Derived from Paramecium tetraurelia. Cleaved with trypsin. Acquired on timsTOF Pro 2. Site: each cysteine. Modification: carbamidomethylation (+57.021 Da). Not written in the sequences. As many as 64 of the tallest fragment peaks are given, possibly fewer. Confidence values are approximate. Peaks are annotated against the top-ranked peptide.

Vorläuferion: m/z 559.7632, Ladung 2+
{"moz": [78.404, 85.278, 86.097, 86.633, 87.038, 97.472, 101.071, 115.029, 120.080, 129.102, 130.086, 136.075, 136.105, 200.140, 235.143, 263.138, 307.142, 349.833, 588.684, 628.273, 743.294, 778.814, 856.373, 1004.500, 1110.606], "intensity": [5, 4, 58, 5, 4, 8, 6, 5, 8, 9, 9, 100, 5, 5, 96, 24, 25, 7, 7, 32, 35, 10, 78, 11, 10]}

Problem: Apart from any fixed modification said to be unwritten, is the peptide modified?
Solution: Modifications to report: none.

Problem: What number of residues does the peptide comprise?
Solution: Length: 9 residues.

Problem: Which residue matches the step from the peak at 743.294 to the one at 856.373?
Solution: The spacing comes out at 113.079. That corresponds to leucine or isoleucine (L/I), residue mass 113.084.

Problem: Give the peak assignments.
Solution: 86.097 -> Imm-L/I, 129.102 -> y1-18, 130.086 -> y1-17, 136.075 -> Imm-Y, 235.143 -> a2, 263.138 -> b2, 307.142 -> y2, 628.273 -> y5, 743.294 -> y6, 856.373 -> y7

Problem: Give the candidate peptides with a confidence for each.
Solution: YVIDTGYCK
How sure: 0.99